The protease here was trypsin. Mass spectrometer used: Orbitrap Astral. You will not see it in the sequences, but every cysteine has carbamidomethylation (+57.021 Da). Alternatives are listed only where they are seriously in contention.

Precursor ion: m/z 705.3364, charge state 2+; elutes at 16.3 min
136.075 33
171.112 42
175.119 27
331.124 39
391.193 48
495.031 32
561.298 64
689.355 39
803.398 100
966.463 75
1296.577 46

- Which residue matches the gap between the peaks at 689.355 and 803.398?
  Subtraction gives 114.043, which matches the residue mass of asparagine (N) (114.043).

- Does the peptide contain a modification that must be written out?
  No reportable modification.

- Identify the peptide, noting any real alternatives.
  IGSDAYNQGLSER (near certain)

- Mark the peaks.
  803.398 -> y7, 966.463 -> y8, 561.298 -> y5, 391.193 -> y3, 1296.577 -> y12, 171.112 -> b2, 331.124 -> int GSDA, 689.355 -> y6, 136.075 -> imm Y, 175.119 -> y1

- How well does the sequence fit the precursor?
  theoretical_mz=705.3364; error=0.0 ppm.

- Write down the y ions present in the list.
  y1, y3, y5, y6, y7, y8 and y12.

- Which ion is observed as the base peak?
  m/z 803.398 is y7: the last 7 residues (NQGLSER), charge 1+.